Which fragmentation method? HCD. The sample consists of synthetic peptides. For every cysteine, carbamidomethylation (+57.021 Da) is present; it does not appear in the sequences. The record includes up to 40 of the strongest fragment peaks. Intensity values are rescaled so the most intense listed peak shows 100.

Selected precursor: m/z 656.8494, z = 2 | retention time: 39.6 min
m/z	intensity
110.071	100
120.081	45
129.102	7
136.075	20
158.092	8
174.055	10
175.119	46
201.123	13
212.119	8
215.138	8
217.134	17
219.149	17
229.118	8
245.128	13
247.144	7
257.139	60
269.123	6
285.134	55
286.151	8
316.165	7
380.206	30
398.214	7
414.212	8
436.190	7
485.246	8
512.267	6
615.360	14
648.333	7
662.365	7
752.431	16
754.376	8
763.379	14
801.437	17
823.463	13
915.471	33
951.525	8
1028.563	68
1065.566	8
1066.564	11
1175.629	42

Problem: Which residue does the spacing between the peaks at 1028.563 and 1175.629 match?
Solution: The spacing comes out at 147.066. That corresponds to phenylalanine (F), residue mass 147.068.

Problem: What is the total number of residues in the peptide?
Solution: Length: 10 residues.

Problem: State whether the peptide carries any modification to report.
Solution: No modification to report.

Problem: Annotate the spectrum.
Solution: 110.071 is imm. H | 120.081 is imm. F | 158.092 is y1-NH3 | 175.119 is y1 | 257.139 is a2 | 285.134 is b2 | 286.151 is y2-NH3 | 380.206 is b3-H2O | 398.214 is b3 | 414.212 is y3-NH3 | 485.246 is internal LNWA | 512.267 is b4 | 615.360 is y5 | 648.333 is precursor-NH3^2 | 801.437 is y6 | 915.471 is y7 | 1028.563 is y8 | 1175.629 is y9

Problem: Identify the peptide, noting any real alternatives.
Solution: HFLNWALQQR
P(correct): 99%